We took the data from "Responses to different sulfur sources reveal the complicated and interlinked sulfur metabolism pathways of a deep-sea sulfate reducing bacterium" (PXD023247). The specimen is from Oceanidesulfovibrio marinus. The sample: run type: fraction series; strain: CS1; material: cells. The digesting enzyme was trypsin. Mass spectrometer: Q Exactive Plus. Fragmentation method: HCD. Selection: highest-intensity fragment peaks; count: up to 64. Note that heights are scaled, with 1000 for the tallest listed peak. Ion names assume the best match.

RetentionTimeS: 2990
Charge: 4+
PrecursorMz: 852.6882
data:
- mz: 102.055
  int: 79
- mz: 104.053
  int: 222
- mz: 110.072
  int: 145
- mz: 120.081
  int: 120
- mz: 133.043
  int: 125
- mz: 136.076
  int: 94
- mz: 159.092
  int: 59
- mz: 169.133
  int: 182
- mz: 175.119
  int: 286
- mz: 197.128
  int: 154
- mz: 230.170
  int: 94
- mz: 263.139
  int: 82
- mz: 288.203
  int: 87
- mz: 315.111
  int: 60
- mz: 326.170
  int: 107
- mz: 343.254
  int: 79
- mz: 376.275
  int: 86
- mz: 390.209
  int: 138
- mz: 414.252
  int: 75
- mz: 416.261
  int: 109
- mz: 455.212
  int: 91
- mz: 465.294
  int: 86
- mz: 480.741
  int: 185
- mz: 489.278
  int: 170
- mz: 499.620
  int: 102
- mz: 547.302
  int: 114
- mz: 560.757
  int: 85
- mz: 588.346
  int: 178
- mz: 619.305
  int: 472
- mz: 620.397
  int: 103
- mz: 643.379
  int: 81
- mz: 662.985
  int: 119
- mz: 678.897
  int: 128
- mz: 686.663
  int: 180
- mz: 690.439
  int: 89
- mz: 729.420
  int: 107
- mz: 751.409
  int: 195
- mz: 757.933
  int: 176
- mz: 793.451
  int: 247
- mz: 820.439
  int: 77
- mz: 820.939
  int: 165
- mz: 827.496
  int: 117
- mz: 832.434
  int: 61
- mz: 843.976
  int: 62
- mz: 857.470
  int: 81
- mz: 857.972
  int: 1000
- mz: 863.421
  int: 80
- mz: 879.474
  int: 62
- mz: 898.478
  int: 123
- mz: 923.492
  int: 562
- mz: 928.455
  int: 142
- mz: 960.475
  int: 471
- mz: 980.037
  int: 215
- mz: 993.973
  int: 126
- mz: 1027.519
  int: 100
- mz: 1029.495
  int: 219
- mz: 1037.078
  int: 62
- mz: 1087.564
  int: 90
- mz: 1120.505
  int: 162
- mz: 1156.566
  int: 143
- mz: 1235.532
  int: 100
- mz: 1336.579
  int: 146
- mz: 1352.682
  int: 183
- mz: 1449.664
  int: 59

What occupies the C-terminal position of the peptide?
Residue: arginine (R).

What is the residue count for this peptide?
26 residues long.

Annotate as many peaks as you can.
175.119 is y1, 288.203 is y2, 416.261 is y3, 547.302 is y4, 863.421 is y7, 960.475 is y8, 480.741 is y8++, 1120.505 is y9, 560.757 is y9++, 1235.532 is y10, 1336.579 is y11, 1449.664 is y12, 465.294 is b4++, 643.379 is b7++, 678.897 is b8++, 729.420 is b9++, 757.933 is b10++, 793.451 is b11++, 857.972 is b12++, 923.492 is b13++, 980.037 is b14++, 315.111 is int C[+57.0215]PG, 102.055 is imm E, 104.053 is imm M, 133.043 is imm C(cam), 230.170 is intact tag

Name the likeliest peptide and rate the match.
[+229.1629]-NK[+229.1629]LDNIEATGAEMIITDC[+57.0215]PGC[+57.0215]VMQIR (near certain)

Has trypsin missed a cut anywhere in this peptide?
1 left uncut: after K2.

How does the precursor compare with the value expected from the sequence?
Calculation gives m/z 852.6853, hence an error of +3.3 ppm.

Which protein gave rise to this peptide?
4Fe-4S dicluster domain-containing protein (E8L03_10985, A0ABX6NFS2), residues 672 to 697; it is shared, with other genes numbering 1.